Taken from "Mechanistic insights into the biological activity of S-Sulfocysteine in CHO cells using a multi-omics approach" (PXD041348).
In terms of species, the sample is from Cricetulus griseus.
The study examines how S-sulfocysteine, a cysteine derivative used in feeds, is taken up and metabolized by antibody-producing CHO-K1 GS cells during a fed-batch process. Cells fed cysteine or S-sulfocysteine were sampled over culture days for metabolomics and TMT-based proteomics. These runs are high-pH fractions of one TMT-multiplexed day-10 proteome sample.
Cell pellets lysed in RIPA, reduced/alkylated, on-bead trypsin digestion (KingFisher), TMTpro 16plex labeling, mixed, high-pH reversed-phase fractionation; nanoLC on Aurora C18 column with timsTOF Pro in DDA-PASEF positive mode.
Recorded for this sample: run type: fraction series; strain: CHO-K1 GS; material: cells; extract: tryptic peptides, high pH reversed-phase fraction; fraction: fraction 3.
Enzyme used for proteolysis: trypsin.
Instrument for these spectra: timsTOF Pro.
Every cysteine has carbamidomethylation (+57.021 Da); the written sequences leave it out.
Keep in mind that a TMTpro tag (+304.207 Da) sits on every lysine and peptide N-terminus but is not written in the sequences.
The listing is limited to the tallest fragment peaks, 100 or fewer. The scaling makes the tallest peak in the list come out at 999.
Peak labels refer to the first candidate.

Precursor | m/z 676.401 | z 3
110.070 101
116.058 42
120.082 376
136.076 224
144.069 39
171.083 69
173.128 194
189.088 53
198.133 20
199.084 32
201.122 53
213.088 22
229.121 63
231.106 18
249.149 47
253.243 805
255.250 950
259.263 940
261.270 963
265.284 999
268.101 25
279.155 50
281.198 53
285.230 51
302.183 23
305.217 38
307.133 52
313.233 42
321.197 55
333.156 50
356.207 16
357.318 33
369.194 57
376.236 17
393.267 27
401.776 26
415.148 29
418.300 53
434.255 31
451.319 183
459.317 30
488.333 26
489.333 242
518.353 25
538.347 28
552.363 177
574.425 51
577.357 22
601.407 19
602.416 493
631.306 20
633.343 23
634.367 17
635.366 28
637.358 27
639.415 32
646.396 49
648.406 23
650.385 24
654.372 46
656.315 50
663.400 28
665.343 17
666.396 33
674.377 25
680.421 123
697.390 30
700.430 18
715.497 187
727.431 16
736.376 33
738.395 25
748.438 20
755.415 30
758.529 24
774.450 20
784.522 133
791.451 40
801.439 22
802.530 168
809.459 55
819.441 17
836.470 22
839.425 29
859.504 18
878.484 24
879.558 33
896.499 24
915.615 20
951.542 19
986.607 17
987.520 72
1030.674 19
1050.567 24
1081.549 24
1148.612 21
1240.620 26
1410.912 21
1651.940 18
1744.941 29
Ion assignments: 451.319 (y1), 552.363 (y2), 680.421 (y3), 809.459 (y4), 896.499 (y5), 418.300 (b1), 489.333 (b2), 602.416 (b3), 715.497 (b4), 802.530 (b5), 915.615 (b6), 663.400 (y3-NH3), 791.451 (y4-H2O), 878.484 (y5-H2O), 784.522 (b5-H2O), 574.425 (a3)
Best match: LALISLDTSEQTK
Estimated probability: 0.99
PTMs: only the fixed ones; Formula: C77[13C]14H157N17[15N]4O29; Explained intensity: 20%; Bond coverage: 11 of 12; From protein: Kinetochore-associated protein 1 isoform X4 (LOC100766053, A0A9J7FYE9); Protein positions: 438-450; Stretches of unproven order: D7-T8